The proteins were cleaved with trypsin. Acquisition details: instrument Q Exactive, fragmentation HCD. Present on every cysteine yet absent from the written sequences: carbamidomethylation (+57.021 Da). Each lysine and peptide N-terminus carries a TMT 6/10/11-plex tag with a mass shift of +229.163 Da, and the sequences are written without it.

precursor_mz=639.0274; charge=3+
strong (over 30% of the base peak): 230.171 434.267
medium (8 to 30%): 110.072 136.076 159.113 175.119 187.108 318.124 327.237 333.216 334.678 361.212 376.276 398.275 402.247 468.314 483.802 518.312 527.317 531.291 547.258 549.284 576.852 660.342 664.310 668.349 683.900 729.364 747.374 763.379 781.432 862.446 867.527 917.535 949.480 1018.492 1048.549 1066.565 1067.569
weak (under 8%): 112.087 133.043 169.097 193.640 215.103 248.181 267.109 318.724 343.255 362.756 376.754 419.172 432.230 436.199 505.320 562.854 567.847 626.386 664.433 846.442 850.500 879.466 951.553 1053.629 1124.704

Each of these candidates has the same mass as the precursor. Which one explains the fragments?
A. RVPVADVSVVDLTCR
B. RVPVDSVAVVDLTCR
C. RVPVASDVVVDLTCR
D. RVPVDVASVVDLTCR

A fits best. Matched b and y ions per candidate: 18 for A, 12 for B, 13 for C and 14 for D.

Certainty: secure
Matched peaks: {"175.119": "y1", "436.199": "y3", "549.284": "y4", "664.310": "y5", "763.379": "y6", "862.446": "y7", "949.480": "y8", "1048.549": "y9", "193.640": "b1++", "376.754": "b5++", "867.527": "b6", "434.267": "b6++", "483.802": "b7++", "1053.629": "b8", "527.317": "b8++", "576.852": "b9++", "626.386": "b10++", "683.900": "b11++", "318.124": "y2-NH3", "419.172": "y3-NH3", "468.314": "b2-NH3", "664.433": "b4-NH3", "850.500": "b6-NH3", "518.312": "b8-H2O++", "567.847": "b9-H2O++", "159.113": "VS-CO internal", "169.097": "VS-H2O internal", "187.108": "VS internal", "215.103": "DV internal", "112.087": "immonium R-NH3", "133.043": "immonium C(cam)", "230.171": "cleaved tag"}